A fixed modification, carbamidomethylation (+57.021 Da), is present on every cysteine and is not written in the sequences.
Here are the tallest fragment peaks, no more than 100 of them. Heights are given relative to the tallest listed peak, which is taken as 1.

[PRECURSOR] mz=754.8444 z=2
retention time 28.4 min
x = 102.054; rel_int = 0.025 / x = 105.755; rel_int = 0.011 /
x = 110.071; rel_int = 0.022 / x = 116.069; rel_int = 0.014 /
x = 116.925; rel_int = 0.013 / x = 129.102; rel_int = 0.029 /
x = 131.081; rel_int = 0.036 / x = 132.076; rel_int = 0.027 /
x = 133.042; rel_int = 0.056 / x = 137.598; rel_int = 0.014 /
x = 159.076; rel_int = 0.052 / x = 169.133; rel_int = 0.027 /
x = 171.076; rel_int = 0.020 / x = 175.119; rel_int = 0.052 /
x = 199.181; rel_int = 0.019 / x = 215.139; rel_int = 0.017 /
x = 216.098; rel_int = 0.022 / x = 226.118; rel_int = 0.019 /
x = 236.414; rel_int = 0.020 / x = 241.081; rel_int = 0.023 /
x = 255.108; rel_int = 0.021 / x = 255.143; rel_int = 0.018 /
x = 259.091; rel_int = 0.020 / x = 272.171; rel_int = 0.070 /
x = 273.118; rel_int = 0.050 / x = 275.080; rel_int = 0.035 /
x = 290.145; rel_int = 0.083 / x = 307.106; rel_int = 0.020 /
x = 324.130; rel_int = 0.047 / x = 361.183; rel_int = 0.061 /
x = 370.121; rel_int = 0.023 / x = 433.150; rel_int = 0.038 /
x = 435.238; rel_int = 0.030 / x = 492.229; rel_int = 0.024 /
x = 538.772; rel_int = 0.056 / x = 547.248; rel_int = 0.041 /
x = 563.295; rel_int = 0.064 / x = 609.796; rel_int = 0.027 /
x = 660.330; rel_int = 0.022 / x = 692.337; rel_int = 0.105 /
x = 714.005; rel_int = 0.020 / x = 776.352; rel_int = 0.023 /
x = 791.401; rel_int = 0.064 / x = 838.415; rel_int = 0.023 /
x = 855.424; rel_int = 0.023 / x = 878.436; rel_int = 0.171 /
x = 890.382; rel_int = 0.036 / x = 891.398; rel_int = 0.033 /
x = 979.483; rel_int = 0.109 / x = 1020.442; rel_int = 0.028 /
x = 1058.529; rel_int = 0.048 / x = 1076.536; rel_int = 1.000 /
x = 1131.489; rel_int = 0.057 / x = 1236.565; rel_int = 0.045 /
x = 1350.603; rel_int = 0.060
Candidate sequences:
* SAGGCPTSVEQYPR 99%
Monoisotopic mass: 1507.6725 Da
Error: +1.1 ppm
Share of listed intensity explained: 71%
Bonds covered: 12 of 13
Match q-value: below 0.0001
Source protein: Uncharacterized protein (TGME49_253140, S8F7L6)
Order taken from the database: S1-A2
Assigned peaks:
m/z 102.054: immonium E
m/z 131.081: a(2)
m/z 133.042: immonium C(cam)
m/z 159.076: b(2)
m/z 175.119: y(1)
m/z 216.098: b(3)
m/z 255.108: b(4)-H2O
m/z 255.143: y(2)-NH3
m/z 272.171: y(2)
m/z 273.118: b(4)
m/z 275.080: internal GGC
m/z 433.150: b(5)
m/z 435.238: y(3)
m/z 538.772: y(9)^2+
m/z 563.295: y(4)
m/z 692.337: y(5)
m/z 791.401: y(6)
m/z 878.436: y(7)
m/z 979.483: y(8)
m/z 1058.529: y(9)-H2O
m/z 1076.536: y(9)
m/z 1236.565: y(10)
m/z 1350.603: y(12)
Further peaks fit a co-eluting peptide: HLKTEDEEEEEDDLADGER (3+), giving y(3) 361.183, y(5) 547.248, y(6) 660.330, y(8) 890.382

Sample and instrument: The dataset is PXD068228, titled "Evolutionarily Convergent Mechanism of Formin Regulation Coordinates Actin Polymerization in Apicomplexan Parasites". Sample species: Toxoplasma gondii ME49. The sample: strain: ME49; extract: in-gel tryptic digest. Proteins were cut into peptides with trypsin. Source instrument: Orbitrap Eclipse.